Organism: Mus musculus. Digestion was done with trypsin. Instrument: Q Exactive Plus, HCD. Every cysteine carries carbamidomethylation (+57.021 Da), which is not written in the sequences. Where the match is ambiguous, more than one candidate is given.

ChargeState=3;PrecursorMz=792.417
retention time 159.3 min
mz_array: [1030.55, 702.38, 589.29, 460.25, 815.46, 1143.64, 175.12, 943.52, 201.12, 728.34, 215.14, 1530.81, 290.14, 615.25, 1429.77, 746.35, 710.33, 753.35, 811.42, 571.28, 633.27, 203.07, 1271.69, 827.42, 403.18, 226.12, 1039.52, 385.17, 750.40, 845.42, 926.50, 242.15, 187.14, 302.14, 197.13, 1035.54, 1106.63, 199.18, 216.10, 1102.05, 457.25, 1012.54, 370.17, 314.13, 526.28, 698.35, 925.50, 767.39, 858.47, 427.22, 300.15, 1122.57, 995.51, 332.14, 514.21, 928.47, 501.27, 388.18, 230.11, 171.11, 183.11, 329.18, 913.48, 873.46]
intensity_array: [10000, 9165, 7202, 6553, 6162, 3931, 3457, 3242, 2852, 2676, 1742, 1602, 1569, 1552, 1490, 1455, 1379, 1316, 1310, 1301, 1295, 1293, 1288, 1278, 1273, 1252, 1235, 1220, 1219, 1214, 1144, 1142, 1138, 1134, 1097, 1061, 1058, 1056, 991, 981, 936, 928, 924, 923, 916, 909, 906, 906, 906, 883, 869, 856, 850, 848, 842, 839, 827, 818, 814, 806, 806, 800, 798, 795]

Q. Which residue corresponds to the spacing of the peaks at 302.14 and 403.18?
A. The interval measures 101.04 and matches threonine (T), residue mass 101.05.

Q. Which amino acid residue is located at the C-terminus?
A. It is arginine (R).

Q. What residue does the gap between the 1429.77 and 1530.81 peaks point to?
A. The distance between the peaks is 101.04, which fits the residue mass of threonine (T), 101.05.

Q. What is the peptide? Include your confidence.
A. SDVTETLVTGTQLSQLIEGLDR
Chance of being right: 0.99

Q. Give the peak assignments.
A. 171.11 int(GL) | 175.12 y1 | 183.11 int(VT-H2O) | 187.14 int(TL-CO) | 197.13 int(TL-H2O) | 201.12 int(VT) | 203.07 b2 | 215.14 int(TL) | 216.10 int(SQ) | 230.11 int(TQ) | 242.15 int(QL) | 290.14 y2 | 300.15 int(IEG) | 302.14 b3 | 314.13 int(TET-H2O) | 329.18 int(QLS) | 332.14 int(TET) | 385.17 b4-H2O | 388.18 int(TGTQ) | 403.18 b4 | 460.25 y4 | 514.21 b5-H2O | 571.28 y5-H2O | 589.29 y5 | 633.27 b6 | 702.38 y6 | 728.34 b7-H2O | 746.35 b7 | 815.46 y7 | 827.42 b8-H2O | 845.42 b8 | 925.50 y8-H2O | 926.50 y8-NH3 | 943.52 y8 | 1012.54 y9-H2O | 1030.55 y9 | 1143.64 y10 | 1271.69 y11 | 1429.77 y13 | 1530.81 y14

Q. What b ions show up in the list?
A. b2, b3, b4, b6, b7 and b8.

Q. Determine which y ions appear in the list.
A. y1, y2, y4, y5, y6, y7, y8, y9, y10, y11, y13 and y14.

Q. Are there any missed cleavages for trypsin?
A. Missed sites: 0.